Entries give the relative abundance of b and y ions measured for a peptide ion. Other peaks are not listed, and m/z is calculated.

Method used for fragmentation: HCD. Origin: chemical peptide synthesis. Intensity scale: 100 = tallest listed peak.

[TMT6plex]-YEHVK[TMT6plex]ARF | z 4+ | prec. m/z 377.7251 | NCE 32
166.09 3 y1+
322.19 1 y2+
329.54 7 y6+++
330.17 20 b3++
372.56 3 y7+++
375.74 55 y4++
393.23 44 b1+
396.24 1 b6+++
425.28 81 y5++
493.81 21 y6++
522.28 100 b2+
558.33 7 y7++
659.34 21 b3+

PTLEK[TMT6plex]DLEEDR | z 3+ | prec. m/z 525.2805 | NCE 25
175.12 11 y1+
199.11 19 b2+
290.15 8 y2+
312.19 3 b3+
399.75 17 b5++
419.19 6 y3+
441.23 5 b4+
457.26 21 b6++
513.81 10 b7++
548.23 19 y4+
567.30 26 y7++
578.33 7 b8++
631.82 37 y8++
642.85 5 b9++
661.32 15 y5+
688.37 100 y9++
700.36 8 b10++
738.89 81 y10++
776.34 16 y6+

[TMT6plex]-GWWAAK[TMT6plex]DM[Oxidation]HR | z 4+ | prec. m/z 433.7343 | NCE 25
175.12 6 y1+
230.11 4 y3++
287.19 6 b1+
287.62 3 y4++
311.17 1 y5+++
312.18 4 y2+
334.85 8 y6+++
358.53 11 y7+++
420.56 2 y8+++
459.21 5 y3+
466.25 28 y5++
473.27 35 b2+
501.77 92 y6++
537.29 100 y7++
574.24 7 y4+
579.84 4 b6++
630.33 7 y8++
637.36 7 b7++
659.35 32 b3+
710.88 1 b8++
730.39 12 b4+

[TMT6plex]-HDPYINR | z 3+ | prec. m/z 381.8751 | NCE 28
175.12 26 y1+
184.12 21 b1++
241.63 53 b2++
283.16 3 y4++
289.16 23 y2+
290.16 24 b3++
331.68 61 y5++
367.23 48 b1+
371.69 14 b4++
402.25 95 y3+
482.26 100 b2+
485.25 3 b6++
565.31 50 y4+
579.31 17 b3+
662.36 46 y5+
742.37 10 b4+